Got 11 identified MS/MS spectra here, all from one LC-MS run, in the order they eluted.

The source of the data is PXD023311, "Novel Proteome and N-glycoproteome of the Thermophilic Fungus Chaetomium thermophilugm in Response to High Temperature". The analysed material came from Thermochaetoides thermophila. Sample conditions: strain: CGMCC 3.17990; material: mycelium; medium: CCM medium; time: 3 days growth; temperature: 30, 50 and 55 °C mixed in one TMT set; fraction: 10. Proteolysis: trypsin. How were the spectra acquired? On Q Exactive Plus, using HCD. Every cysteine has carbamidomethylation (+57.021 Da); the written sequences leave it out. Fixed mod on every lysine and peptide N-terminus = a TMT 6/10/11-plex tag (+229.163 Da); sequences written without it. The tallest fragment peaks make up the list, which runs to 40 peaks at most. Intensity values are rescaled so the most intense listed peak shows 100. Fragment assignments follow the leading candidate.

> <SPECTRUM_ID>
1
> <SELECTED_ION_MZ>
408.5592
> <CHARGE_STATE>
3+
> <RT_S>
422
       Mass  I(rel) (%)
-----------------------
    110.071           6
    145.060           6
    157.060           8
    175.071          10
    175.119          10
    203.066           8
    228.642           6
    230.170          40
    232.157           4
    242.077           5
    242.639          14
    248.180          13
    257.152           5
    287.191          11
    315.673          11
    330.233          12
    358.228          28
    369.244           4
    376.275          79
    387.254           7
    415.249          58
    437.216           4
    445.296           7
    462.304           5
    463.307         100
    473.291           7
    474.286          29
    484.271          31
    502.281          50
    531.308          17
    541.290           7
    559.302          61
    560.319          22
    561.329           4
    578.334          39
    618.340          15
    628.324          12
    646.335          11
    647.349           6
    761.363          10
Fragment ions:
376.275: y1 +K
463.307: y2 +S
232.157: y2++
578.334: y3 +D
287.191: b1 +G
358.228: b2 +A
415.249: b3 +G
502.281: b4 +S
559.302: b5 +G
646.335: b6 +S
761.363: b7 +D
445.296: y2-H2O
560.319: y3-H2O
647.349: y4-H2O
484.271: b4-H2O
541.290: b5-H2O
628.324: b6-H2O
330.233: a2
387.254: a3
474.286: a4
531.308: a5
618.340: a6
145.060: internal-GS
175.071: internal-SD-CO
203.066: internal-SD
230.170: tag ion
Match: GAGSGSDSK (confidence 0.99)
Elemental formula: C44[13C]8H88N12[15N]2O19
Mass error: -0.1 ppm
Backbone bonds with an ion: 8 of 8

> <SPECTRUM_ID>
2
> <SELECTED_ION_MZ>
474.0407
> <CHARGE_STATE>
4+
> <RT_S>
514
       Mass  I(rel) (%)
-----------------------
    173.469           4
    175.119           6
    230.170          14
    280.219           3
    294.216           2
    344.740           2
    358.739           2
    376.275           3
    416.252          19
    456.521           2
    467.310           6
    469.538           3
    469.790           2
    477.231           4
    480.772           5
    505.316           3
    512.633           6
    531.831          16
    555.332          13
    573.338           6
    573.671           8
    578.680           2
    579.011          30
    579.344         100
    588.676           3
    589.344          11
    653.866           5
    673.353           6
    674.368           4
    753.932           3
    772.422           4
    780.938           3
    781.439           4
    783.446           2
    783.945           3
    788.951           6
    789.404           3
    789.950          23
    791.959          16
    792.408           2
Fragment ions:
376.275: y1 +K
505.316: y2 +E
467.310: y4++ +AK
531.831: y5++ +E
589.344: y6++ +D
653.866: y7++ +E
294.216: b1++ +K
358.739: b2++ +E
416.252: b3++ +D
480.772: b4++ +E
469.538: parent-H2O++++
230.170: tag ion
469.790: parent-H2O++++ isotope
Match: KEDEAKEK (confidence 0.99)
Elemental formula: C72[13C]16H149N15[15N]4O25
Mass error: -2.8 ppm
Backbone bonds with an ion: 6 of 7

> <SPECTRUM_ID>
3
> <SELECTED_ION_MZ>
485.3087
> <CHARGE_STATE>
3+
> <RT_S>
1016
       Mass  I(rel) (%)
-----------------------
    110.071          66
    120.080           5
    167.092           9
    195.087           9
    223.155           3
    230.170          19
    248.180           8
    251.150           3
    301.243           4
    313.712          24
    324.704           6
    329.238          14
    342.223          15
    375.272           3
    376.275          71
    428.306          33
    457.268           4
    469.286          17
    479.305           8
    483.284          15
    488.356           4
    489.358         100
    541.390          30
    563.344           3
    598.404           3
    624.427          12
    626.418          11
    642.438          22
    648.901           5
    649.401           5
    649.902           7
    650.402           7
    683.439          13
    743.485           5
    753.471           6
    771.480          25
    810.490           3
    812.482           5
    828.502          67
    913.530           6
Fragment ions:
376.275: y1 +K
489.358: y2 +L
626.418: y3 +H
313.712: y3++
683.439: y4 +G
342.223: y4++
812.482: y5 +E
913.530: y6 +T
457.268: y6++
563.344: y8++ +VI
329.238: b1 +V
428.306: b2 +V
541.390: b3 +I
642.438: b4 +T
771.480: b5 +E
828.502: b6 +G
483.284: b7++ +H
624.427: b4-H2O
753.471: b5-H2O
810.490: b6-H2O
301.243: a1
743.485: a5
479.305: parent-H2O+++
167.092: internal-GH-CO
195.087: internal-GH
223.155: internal-HL-CO
251.150: internal-HL
110.071: H immonium
230.170: tag ion
Match: VVITEGHLK (confidence 0.99)
Elemental formula: C61[13C]8H118N14[15N]2O17
Mass error: -1.9 ppm
Backbone bonds with an ion: 8 of 8

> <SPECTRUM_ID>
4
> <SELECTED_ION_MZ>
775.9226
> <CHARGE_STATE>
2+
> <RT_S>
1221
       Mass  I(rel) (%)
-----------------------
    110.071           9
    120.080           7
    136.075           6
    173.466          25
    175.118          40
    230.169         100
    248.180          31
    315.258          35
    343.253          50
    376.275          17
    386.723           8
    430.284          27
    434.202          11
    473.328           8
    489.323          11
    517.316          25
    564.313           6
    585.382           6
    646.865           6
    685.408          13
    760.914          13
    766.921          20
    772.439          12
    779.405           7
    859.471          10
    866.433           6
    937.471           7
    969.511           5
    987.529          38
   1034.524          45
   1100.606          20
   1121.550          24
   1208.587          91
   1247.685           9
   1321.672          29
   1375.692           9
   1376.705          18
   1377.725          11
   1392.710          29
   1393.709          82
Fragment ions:
175.118: y1 +R
564.313: y4 +IFE
779.405: y6 +SQ
866.433: y7 +S
937.471: y8 +A
1034.524: y9 +P
1121.550: y10 +S
1208.587: y11 +S
343.253: b1 +I
430.284: b2 +S
517.316: b3 +S
685.408: b5 +PA
772.439: b6 +S
859.471: b7 +S
987.529: b8 +Q
1100.606: b9 +I
1247.685: b10 +F
434.202: y3-NH3
969.511: b8-H2O
315.258: a1
489.323: a3
766.921: parent-H2O++
120.080: F immonium
230.169: tag ion
Match: ISSPASSQIFER (confidence 0.99)
Elemental formula: C65[13C]4H112N17[15N]O22
Mass error: +0.2 ppm
Backbone bonds with an ion: 11 of 11

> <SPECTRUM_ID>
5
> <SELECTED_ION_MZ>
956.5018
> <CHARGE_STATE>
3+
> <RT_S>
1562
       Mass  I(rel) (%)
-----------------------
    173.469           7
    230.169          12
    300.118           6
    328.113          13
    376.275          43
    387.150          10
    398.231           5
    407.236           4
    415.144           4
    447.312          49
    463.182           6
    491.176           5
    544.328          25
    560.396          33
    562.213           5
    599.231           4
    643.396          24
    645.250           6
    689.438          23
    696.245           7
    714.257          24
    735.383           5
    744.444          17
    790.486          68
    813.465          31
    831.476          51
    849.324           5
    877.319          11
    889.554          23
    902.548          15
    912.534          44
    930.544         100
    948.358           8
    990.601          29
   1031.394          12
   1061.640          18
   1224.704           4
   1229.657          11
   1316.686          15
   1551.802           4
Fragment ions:
376.275: y1 +K
447.312: y2 +A
560.396: y3 +L
689.438: y4 +E
790.486: y5 +T
889.554: y6 +V
990.601: y7 +T
1061.640: y8 +A
1224.704: y9 +Y
1551.802: y12 +PDD
544.328: b4
643.396: b5 +V
744.444: b6 +T
831.476: b7 +S
930.544: b8 +V
1229.657: b11 +PSD
1316.686: b12 +S
813.465: b7-H2O
912.534: b8-H2O
902.548: a8
300.118: internal-PSD
328.113: internal-PDD
387.150: internal-PSDS
415.144: internal-DSPD
491.176: internal-PDDY
562.213: internal-PDDYA
599.231: internal-PSDSPD
230.169: tag ion
Match: GTGVVTSVPSDSPDDYATVTELAK (confidence 0.99)
Elemental formula: C119[13C]8H205N27[15N]2O45
Mass error: -0.6 ppm
Backbone bonds with an ion: 16 of 23

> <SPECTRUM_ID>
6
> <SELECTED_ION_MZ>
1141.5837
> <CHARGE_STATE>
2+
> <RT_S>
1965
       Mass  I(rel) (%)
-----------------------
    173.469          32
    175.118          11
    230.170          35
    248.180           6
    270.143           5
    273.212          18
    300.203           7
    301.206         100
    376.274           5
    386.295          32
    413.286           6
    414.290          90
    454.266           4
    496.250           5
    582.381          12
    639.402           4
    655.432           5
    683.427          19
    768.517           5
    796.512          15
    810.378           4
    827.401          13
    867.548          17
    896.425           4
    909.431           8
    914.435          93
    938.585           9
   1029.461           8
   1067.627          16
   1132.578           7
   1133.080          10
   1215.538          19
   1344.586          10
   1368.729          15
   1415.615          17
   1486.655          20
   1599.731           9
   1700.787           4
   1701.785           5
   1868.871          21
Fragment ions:
175.118: y1 +R
496.250: y4 +ASY
827.401: y7 +PSF
914.435: y8 +S
1029.461: y9 +D
1215.538: y10 +W
1344.586: y11 +E
1415.615: y12 +A
1486.655: y13 +A
1599.731: y14 +L
1700.787: y15 +T
1868.871: y17 +PA
301.206: b1 +A
414.290: b2 +L
582.381: b4 +PA
683.427: b5 +T
796.512: b6 +L
867.548: b7 +A
938.585: b8 +A
1067.627: b9 +E
1368.729: b11 +WD
810.378: y7-NH3
896.425: y8-H2O
273.212: a1
386.295: a2
655.432: a5
768.517: a6
1132.578: parent-H2O++
1133.080: parent-NH3++
270.143: internal-PAT
454.266: internal-PATLA
230.170: tag ion
1701.785: y15 isotope
Match: ALPATLAAEWDSPSFASYR (confidence 0.99)
Elemental formula: C102[13C]4H157N24[15N]O31
Mass error: -2.3 ppm
Backbone bonds with an ion: 13 of 18

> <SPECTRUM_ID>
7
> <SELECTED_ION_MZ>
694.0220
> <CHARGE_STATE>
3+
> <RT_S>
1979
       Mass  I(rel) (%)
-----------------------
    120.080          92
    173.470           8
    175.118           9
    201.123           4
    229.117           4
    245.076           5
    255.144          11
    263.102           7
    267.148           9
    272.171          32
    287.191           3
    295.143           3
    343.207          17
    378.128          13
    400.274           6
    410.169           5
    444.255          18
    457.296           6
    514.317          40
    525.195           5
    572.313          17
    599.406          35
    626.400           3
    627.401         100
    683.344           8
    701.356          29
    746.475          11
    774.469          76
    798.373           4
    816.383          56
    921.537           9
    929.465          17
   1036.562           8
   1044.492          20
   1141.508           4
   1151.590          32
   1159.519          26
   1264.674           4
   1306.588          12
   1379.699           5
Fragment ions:
175.118: y1 +R
272.171: y2 +P
343.207: y3 +A
444.255: y4 +T
572.313: y5 +Q
701.356: y6 +E
816.383: y7 +D
929.465: y8 +L
1044.492: y9 +D
1159.519: y10 +D
1306.588: y11 +F
287.191: b1 +G
400.274: b2 +I
457.296: b3 +G
514.317: b4 +G
627.401: b5 +I
774.469: b6 +F
921.537: b7 +F
1036.562: b8 +D
1151.590: b9 +D
1264.674: b10 +L
1379.699: b11 +D
255.144: y2-NH3
683.344: y6-H2O
798.373: y7-H2O
1141.508: y10-H2O
599.406: a5
746.475: a6
201.123: internal-DL-CO
229.117: internal-DL
245.076: internal-DE
263.102: internal-FD
267.148: internal-FF-CO
295.143: internal-FF
378.128: internal-FDD
410.169: internal-FFD
525.195: internal-FFDD
120.080: F immonium
Match: GIGGIFFDDLDEQTAPR (confidence 0.99)
Elemental formula: C90[13C]4H143N22[15N]O30
Mass error: -1.6 ppm
Backbone bonds with an ion: 16 of 16

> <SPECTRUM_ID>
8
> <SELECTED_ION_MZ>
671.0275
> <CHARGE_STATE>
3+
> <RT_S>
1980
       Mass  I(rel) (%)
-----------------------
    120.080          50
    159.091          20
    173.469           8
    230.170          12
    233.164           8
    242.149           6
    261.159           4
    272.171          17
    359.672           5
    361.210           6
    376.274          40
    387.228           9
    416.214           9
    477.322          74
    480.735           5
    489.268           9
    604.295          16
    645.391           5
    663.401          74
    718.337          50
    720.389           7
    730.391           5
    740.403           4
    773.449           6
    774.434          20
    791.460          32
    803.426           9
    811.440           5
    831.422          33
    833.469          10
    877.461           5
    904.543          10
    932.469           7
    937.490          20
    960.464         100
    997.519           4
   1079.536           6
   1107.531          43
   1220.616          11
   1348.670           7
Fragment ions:
376.274: y1 +K
477.322: y2 +T
663.401: y3 +W
791.460: y4 +Q
904.543: y5 +L
361.210: b1 +M
489.268: b2 +Q
604.295: b3 +D
718.337: b4 +N
831.422: b5 +L
960.464: b6 +E
1107.531: b7 +F
1220.616: b8 +L
1348.670: b9 +Q
645.391: y3-H2O
773.449: y4-H2O
774.434: y4-NH3
387.228: y4-H2O++
803.426: a5
932.469: a6
1079.536: a7
233.164: internal-FL-CO
242.149: internal-LQ
261.159: internal-FL
120.080: F immonium
159.091: W immonium
230.170: tag ion
Match: MQDNLEFLQWTK (confidence 0.99)
Elemental formula: C86[13C]8H145N19[15N]2O25S
Mass error: -2.2 ppm
Backbone bonds with an ion: 11 of 11

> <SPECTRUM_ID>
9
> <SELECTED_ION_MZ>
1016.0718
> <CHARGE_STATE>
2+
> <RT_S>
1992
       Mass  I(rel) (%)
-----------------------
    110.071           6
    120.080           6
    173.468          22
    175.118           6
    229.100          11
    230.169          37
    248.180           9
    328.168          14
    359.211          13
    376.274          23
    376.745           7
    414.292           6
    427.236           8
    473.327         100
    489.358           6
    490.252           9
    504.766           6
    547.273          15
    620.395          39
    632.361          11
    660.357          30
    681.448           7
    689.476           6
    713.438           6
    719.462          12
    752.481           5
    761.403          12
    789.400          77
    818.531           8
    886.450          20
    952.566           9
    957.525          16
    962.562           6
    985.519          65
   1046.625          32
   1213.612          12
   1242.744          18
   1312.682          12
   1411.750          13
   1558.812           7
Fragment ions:
376.274: y1 +K
473.327: y2 +P
620.395: y3 +F
719.462: y4 +V
818.531: y5 +V
1046.625: y7 +PM
1242.744: y9 +PV
359.211: b1 +E
490.252: b2 +M
547.273: b3 +G
660.357: b4 +L
789.400: b5 +E
886.450: b6 +P
985.519: b7 +V
1213.612: b9 +PM
1312.682: b10 +V
1411.750: b11 +V
1558.812: b12 +F
632.361: a4
761.403: a5
957.525: a7
229.100: internal-PM
328.168: internal-VPM
427.236: internal-VPMV
120.080: F immonium
230.169: tag ion
Match: EMGLEPVPMVVFPK (confidence 0.99)
Elemental formula: C89[13C]8H157N17[15N]2O23S2
Mass error: -2.9 ppm
Backbone bonds with an ion: 12 of 13

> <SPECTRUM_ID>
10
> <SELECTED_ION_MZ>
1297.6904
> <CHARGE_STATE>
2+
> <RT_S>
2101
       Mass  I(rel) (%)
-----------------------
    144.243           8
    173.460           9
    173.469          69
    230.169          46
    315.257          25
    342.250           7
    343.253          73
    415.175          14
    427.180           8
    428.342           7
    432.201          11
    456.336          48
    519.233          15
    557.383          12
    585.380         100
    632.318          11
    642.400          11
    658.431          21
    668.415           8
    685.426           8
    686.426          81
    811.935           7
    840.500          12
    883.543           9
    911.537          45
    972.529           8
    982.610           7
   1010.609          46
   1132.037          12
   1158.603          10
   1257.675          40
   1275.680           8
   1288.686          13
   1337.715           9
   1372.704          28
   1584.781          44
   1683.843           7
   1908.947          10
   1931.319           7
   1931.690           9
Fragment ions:
432.201: y3 +PCR
519.233: y4 +S
632.318: y5 +L
972.529: y8 +LQV
1158.603: y9 +W
1257.675: y10 +V
1372.704: y11 +D
1584.781: y13 +PD
1683.843: y14 +V
1908.947: y17 +PGA
343.253: b1 +L
456.336: b2 +I
585.380: b3 +E
686.426: b4 +T
840.500: b6 +PG
911.537: b7 +A
1010.609: b8 +V
1337.715: b11 +PDD
415.175: y3-NH3
668.415: b4-H2O
315.257: a1
428.342: a2
557.383: a3
658.431: a4
883.543: a7
982.610: a8
1288.686: parent-H2O++
427.180: internal-VPDD
230.169: tag ion
Match: LIETPGAVPDDVWLQVLSPCR (confidence 0.99)
Elemental formula: C114[13C]4H189N28[15N]O34S
Mass error: -4.4 ppm
Backbone bonds with an ion: 14 of 20

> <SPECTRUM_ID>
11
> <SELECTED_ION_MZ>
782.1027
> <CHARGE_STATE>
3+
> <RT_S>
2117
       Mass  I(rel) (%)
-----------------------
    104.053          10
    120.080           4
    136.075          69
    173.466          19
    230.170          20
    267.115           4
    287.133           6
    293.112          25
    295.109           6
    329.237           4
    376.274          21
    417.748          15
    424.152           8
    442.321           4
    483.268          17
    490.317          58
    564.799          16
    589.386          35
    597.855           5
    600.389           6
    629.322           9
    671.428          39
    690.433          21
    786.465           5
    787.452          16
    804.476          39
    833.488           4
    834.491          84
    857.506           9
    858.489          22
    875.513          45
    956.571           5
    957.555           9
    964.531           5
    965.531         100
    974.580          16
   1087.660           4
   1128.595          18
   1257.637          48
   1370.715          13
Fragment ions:
376.274: y1 +K
490.317: y2 +N
589.386: y3 +V
690.433: y4 +T
804.476: y5 +N
875.513: y6 +A
974.580: y7 +V
1087.660: y8 +L
329.237: b1 +V
442.321: b2 +L
600.389: b4 +GT
671.428: b5 +A
834.491: b6 +Y
965.531: b7 +M
1128.595: b8 +Y
1257.637: b9 +E
1370.715: b10 +L
786.465: y5-H2O
787.452: y5-NH3
857.506: y6-H2O
858.489: y6-NH3
956.571: y7-H2O
957.555: y7-NH3
267.115: internal-YM-CO
287.133: internal-ANT
293.112: internal-YE
295.109: internal-YM
424.152: internal-MYE
104.053: M immonium
136.075: Y immonium
230.170: tag ion
Match: VLGTAYMYELVANTVNK (confidence 0.99)
Elemental formula: C101[13C]8H176N22[15N]2O30S
Mass error: -2.2 ppm
Backbone bonds with an ion: 15 of 16